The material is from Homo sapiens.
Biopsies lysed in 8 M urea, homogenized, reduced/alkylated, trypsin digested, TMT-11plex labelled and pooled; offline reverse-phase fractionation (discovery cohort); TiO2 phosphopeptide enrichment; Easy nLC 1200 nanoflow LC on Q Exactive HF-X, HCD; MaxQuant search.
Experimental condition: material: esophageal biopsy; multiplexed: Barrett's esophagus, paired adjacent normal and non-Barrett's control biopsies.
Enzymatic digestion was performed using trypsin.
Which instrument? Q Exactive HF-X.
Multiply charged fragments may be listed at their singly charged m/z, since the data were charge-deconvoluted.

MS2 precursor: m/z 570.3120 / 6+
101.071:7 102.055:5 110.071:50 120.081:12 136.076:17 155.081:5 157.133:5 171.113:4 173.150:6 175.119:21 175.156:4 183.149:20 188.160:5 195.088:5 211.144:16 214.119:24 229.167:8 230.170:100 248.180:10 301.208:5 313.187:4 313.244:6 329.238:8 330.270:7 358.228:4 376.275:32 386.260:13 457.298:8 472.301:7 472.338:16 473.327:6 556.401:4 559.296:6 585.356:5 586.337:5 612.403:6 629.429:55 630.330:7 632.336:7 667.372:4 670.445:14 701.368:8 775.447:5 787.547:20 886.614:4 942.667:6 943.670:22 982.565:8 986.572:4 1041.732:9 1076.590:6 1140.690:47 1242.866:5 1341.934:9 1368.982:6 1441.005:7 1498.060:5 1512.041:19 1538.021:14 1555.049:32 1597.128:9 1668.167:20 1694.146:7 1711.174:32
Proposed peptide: [TMT6plex]-QVEVTVHK[TMT6plex]GDEC[Carbamidomethyl]QLVGPAQPSHWK[TMT6plex]
Match confidence: 0.60
Competing matches: something else, 0.40
Observed mass: 3415.828 Da
Labelled peaks: whole tag at 230.17; H immonium at 110.07; y1 at 376.28; b2 at 457.30; Q immonium at 101.07; E immonium at 102.06; b3 at 586.34; b1 at 358.23